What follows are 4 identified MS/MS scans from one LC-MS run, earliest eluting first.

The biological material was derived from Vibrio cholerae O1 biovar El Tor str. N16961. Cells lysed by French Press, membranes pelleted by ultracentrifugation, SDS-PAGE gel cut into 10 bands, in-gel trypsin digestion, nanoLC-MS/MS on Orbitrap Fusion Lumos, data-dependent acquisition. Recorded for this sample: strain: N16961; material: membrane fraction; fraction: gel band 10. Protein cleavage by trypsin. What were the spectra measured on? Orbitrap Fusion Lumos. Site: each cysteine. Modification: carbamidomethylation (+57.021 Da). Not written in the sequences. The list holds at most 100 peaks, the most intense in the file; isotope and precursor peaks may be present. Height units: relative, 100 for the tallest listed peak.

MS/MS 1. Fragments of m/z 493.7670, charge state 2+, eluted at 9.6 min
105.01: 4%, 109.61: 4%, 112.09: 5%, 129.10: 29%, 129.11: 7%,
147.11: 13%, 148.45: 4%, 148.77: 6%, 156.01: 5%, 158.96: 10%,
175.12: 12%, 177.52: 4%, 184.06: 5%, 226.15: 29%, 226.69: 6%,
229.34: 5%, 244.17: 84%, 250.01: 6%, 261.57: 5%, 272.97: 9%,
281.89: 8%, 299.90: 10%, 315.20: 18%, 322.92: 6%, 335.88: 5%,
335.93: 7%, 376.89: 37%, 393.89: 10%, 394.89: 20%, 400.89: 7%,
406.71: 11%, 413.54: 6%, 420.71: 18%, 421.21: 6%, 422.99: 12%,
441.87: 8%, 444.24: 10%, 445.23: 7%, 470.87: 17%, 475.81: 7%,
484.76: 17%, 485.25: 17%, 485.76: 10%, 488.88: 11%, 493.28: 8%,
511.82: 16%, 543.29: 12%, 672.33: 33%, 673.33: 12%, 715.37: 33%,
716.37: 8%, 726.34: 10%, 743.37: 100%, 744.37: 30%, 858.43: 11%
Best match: RKEEEAPK - firm, 98%
Formula: C41H71N13O15 | Calculated monoisotopic mass: 985.5193 Da | Intensity explained: 59% | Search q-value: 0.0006 | Species: Vibrio cholerae
Peak identities: 112.09 Imm-R-NH3, 129.10 y1-H2O, 129.11 a1, 147.11 y1, 226.15 y2-H2O, 244.17 y2, 315.20 y3, 406.71 y7-H2O(2+), 420.71 b7(2+), 421.21 b7(2+) 13C, 444.24 y4, 484.76 prec-H2O(2+), 543.29 b4, 672.33 b5, 673.33 b5 13C, 715.37 a6, 726.34 b6-NH3, 743.37 b6, 744.37 b6 13C

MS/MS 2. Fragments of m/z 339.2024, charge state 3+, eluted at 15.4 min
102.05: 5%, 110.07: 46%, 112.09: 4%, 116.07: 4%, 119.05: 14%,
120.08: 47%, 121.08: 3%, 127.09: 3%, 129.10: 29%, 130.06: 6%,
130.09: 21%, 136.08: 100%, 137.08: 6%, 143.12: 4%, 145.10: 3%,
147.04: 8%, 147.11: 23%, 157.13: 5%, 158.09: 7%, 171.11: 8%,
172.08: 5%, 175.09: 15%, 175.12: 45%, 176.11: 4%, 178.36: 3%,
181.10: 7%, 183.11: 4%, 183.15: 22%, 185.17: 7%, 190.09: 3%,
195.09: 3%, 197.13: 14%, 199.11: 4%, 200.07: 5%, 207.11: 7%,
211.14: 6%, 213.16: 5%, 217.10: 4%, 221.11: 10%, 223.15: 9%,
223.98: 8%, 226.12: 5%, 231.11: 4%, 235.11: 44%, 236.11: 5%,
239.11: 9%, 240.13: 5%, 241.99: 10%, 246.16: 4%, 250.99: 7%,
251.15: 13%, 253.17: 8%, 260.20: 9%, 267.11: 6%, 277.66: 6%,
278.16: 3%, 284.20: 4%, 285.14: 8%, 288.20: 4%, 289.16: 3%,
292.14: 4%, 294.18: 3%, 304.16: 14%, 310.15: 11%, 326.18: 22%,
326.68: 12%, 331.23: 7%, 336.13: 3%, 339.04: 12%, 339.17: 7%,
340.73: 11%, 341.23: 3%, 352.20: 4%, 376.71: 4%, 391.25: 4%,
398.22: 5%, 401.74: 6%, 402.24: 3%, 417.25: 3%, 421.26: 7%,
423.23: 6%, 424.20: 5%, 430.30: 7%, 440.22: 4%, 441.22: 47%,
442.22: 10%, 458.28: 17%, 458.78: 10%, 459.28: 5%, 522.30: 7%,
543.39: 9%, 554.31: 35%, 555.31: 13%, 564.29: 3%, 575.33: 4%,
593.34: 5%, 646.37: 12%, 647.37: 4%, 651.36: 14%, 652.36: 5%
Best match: YATHIVALK - firm, 99%
Formula: C48H78N12O12 | Calculated monoisotopic mass: 1014.5862 Da | Intensity explained: 34% | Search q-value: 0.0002 | Species: Vibrio cholerae
Peak identities: 110.07 Imm-H, 129.10 y1-H2O, 130.09 y1-NH3, 136.08 Imm-Y, 137.08 Imm-Y 13C, 147.11 y1, 207.11 a2, 217.10 b2-H2O, 235.11 b2, 236.11 b2 13C, 260.20 y2, 284.20 int(IVA), 292.14 int(ATH-H2O), 310.15 int(ATH), 331.23 y3, 352.20 int(THI), 391.25 y7(2+), 421.26 int(HIVA), 423.23 int(ATHI), 430.30 y4, 543.39 y5

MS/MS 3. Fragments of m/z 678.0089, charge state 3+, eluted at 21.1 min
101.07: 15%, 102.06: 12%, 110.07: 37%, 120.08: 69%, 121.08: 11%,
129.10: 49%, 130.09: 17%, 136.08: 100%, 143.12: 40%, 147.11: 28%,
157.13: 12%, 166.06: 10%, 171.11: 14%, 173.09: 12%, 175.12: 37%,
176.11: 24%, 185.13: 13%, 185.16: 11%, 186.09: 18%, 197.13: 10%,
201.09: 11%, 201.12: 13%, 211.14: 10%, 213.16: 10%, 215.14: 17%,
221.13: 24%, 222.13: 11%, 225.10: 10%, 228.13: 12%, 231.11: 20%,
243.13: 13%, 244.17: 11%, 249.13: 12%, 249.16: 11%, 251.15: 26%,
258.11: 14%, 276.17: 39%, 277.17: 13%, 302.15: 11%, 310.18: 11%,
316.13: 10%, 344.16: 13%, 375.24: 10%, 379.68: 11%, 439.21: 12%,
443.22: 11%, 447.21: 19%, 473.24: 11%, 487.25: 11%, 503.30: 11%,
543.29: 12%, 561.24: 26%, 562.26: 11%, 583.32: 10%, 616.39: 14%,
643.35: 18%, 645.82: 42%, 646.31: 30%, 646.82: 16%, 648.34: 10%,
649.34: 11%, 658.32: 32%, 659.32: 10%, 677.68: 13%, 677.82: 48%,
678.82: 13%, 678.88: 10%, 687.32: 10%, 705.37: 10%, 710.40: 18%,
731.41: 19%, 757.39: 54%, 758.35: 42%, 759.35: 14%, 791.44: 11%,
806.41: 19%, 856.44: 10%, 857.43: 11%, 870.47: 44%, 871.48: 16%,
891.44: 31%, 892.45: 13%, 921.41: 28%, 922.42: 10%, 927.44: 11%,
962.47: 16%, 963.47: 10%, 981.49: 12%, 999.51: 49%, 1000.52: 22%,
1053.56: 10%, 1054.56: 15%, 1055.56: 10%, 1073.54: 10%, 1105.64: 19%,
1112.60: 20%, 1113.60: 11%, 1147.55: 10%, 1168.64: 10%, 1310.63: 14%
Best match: AVMAVHIYGQACDIQSLR - firm, 99%
Formula: C87H142N26O26S2 | Calculated monoisotopic mass: 2031.0030 Da | Intensity explained: 22% | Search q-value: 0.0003 | Species: Vibrio cholerae
Peak identities: 101.07 Imm-Q, 110.07 Imm-H, 136.08 Imm-Y, 143.12 a2, 171.11 b2, 175.12 y1, 302.15 b3, 375.24 y3, 439.21 int(MAVH), 503.30 y4, 731.41 y6, 857.43 y15-NH3(2+), 891.44 y7, 892.45 y7 13C, 962.47 y8, 963.47 y8 13C, 1147.55 y10, 1310.63 y11

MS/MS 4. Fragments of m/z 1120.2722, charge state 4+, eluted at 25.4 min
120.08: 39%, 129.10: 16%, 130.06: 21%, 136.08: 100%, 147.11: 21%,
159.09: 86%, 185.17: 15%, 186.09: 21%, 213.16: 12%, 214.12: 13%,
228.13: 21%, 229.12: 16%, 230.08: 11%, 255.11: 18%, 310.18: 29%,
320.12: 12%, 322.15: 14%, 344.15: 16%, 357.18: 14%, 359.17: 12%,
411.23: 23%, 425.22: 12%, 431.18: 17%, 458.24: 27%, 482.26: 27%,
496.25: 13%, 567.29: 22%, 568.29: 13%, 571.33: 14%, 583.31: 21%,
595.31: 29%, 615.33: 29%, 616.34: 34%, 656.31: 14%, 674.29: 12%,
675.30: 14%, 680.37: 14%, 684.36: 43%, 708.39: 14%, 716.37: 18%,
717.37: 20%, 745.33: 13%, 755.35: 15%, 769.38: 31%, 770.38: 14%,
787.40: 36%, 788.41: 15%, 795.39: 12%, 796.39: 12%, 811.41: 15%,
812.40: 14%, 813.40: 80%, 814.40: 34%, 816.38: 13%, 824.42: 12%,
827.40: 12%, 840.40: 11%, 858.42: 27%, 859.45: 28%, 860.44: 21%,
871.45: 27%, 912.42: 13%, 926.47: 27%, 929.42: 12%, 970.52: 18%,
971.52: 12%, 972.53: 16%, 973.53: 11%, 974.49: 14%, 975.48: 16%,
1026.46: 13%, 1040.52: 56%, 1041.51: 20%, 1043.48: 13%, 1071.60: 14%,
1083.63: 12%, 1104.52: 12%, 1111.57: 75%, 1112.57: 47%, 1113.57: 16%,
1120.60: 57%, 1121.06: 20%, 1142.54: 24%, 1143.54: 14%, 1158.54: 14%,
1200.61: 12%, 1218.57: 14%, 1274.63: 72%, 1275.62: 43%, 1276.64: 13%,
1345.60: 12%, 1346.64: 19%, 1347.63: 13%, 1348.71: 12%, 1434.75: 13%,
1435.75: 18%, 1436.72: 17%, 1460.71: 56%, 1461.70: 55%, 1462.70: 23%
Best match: LDDSWGLAANVGFDYM[+15.9949]LNDSWFLNASVWYANIETTATYK - firm, 98%
Formula: C206H289N47O64S | Calculated monoisotopic mass: 4477.0525 Da | Intensity explained: 52% | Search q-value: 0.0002 | Species: Vibrio cholerae
Peak identities: 120.08 Imm-F, 129.10 y1-H2O, 136.08 Imm-Y, 147.11 y1, 159.09 Imm-W, 186.09 int(AN), 214.12 int(NV), 228.13 int(LN), 229.12 b2, 230.08 int(ND), 310.18 y2, 320.12 int(GFD), 357.18 int(NIE), 411.23 y3, 431.18 b4, 482.26 y4, 583.31 y5, 674.29 b6, 684.36 y6, 795.39 y7-H2O, 796.39 y7-H2O 13C, 813.40 y7, 814.40 y7 13C, 840.40 b8-H2O, 926.47 y8, 929.42 b9, 1026.46 b10-NH3, 1040.52 y9, 1043.48 b10, 1111.57 y10, 1112.57 y10 13C, 1113.57 y10 13C2, 1142.54 b11, 1143.54 b11 13C, 1274.63 y11, 1275.62 y11 13C, 1346.64 b13, 1347.63 b13 13C, 1460.71 y12